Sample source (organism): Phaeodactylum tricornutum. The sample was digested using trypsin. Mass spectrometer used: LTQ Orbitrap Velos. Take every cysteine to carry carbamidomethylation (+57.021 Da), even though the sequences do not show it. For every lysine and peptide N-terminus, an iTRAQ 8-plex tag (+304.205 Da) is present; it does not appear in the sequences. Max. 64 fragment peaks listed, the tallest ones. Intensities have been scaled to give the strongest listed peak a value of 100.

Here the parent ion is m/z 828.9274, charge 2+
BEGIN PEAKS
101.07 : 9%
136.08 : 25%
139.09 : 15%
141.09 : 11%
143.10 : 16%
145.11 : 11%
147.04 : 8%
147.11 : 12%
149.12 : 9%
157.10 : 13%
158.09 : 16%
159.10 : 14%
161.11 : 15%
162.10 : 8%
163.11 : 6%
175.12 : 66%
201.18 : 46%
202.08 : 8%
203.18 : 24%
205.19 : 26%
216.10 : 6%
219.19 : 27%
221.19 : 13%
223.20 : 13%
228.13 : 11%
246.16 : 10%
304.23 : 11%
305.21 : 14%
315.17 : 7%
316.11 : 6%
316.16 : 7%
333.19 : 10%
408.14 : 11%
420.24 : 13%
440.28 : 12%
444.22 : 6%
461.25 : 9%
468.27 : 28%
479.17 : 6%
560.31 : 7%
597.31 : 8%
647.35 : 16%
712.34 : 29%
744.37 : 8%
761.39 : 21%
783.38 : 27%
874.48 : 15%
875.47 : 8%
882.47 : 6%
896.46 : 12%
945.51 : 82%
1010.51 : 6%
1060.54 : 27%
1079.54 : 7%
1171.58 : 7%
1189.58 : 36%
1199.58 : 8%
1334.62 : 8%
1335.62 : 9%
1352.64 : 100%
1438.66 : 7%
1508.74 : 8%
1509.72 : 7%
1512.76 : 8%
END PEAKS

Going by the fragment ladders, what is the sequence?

Charge 2+ and m/z 828.9274 put the neutral mass of the precursor at 1655.840 Da.

y series (read from the C-terminus; start 19.018, water plus a proton):
y1 175.12: +156.10 = R
y2 246.16: +71.04 = A
y3 333.19: +87.03 = S
y4 461.25: +128.06 = Q
y5 560.31: +99.06 = V
y6 647.35: +87.04 = S
y7 761.39: +114.04 = N
y8 874.48: +113.09 = L/I
y9 945.51: +71.03 = A
y10 1060.54: +115.03 = D
y11 1189.58: +129.04 = E
Step from the final y ion to the whole peptide (MH+): 467.27 = Y with the terminal +304.21

Reading the b ions from the N-terminus, with a proton (1.007) as the start:
b1 468.27: +467.26 = Y with the terminal +304.21
b2 597.31: +129.04 = E
b3 712.34: +115.03 = D
b4 783.38: +71.04 = A
b5 896.46: +113.08 = L/I
b6 1010.51: +114.05 = N

Calculated mass 1655.842 Da; matched peptide YEDALNSVQSAR. Caveat: nothing in these steps tells L from I.

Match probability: 0.99
Peaks accounted for: [(101.07, "Q immonium"), (136.08, "Y immonium"), (158.09, "y1-NH3"), (175.12, "y1"), (202.08, "int NS"), (216.10, "int QS"), (228.13, "int LN"), (246.16, "y2"), (315.17, "int LNS"), (316.11, "int EDA"), (316.16, "y3-NH3"), (333.19, "y3"), (440.28, "a1"), (444.22, "y4-NH3"), (461.25, "y4"), (468.27, "b1"), (560.31, "y5"), (597.31, "b2"), (647.35, "y6"), (712.34, "b3"), (744.37, "y7-NH3"), (761.39, "y7"), (783.38, "b4"), (874.48, "y8"), (896.46, "b5"), (945.51, "y9"), (1010.51, "b6"), (1060.54, "y10"), (1079.54, "b7-H2O"), (1171.58, "y11-H2O"), (1189.58, "y11")]